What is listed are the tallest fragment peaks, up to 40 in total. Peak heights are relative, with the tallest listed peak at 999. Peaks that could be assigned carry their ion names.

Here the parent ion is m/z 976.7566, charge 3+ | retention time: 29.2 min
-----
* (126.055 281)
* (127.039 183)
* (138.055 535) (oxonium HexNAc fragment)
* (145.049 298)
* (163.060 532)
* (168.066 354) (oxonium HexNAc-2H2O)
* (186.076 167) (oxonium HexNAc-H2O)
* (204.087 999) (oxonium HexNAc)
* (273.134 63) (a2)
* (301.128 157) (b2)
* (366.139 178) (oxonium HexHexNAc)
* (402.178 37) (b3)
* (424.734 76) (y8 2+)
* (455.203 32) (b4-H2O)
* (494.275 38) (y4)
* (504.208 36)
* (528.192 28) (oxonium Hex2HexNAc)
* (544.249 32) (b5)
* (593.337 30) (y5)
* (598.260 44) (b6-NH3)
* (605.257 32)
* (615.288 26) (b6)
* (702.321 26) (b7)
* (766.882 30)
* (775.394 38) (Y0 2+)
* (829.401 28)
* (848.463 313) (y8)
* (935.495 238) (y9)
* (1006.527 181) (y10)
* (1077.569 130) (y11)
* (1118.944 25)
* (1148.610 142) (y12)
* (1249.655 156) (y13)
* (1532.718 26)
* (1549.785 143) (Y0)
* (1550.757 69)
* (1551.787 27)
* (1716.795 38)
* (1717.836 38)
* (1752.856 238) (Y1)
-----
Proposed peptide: N[+1378.4757]WTAAASPSAVFATR [0.90]
Error: +1.3 ppm
Explained intensity: 73%
From protein: Selenoprotein N (SELENON, Q9NZV5)
Protein's organism: Homo sapiens

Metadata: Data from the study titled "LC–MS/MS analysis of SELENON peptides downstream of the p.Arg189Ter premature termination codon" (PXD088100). Material from Homo sapiens was analysed. The sample: strain: HEK293; material: cultured cells; genotype: expressing wild-type SELENON (FLAG-tagged); treatment: sodium selenite; dose: 1 µM; extract: whole-cell lysate, gel-separated. The digesting enzyme was trypsin. Recorded with HCD fragmentation (instrument: Q Exactive).